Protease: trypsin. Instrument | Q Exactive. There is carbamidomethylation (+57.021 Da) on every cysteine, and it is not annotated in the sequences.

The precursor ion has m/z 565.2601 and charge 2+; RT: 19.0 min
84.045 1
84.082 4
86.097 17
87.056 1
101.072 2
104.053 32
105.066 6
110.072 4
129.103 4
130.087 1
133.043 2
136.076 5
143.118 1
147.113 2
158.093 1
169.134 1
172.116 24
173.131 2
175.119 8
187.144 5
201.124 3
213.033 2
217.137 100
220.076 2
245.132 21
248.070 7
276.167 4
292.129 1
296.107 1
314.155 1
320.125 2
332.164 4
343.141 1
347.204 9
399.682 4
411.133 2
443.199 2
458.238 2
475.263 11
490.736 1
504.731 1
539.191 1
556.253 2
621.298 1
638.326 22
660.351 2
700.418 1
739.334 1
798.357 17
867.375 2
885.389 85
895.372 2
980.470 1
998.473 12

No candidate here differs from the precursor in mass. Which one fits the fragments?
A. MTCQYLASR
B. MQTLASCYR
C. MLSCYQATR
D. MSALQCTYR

MLSCYQATR, labeled C.

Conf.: 0.99
Fragment assignments: 84.045 -> Imm-Q-NH3; 86.097 -> Imm-L/I; 101.072 -> Imm-Q; 104.053 -> Imm-M; 133.043 -> Imm-C(cam); 136.076 -> Imm-Y; 158.093 -> y1-NH3; 173.131 -> internal-LS-CO; 175.119 -> y1; 201.124 -> internal-LS; 217.137 -> a2; 220.076 -> internal-SC-CO; 245.132 -> b2; 248.070 -> internal-SC; 276.167 -> y2; 292.129 -> internal-YQ; 314.155 -> b3-H2O; 332.164 -> b3; 347.204 -> y3; 399.682 -> y6++; 411.133 -> internal-SCY; 443.199 -> y7++; 458.238 -> y4-NH3; 475.263 -> y4; 490.736 -> y8-H2O++; 539.191 -> internal-SCYQ; 556.253 -> prec-H2O++; 621.298 -> y5-NH3; 638.326 -> y5; 798.357 -> y6; 867.375 -> y7-H2O; 885.389 -> y7; 980.470 -> y8-H2O; 998.473 -> y8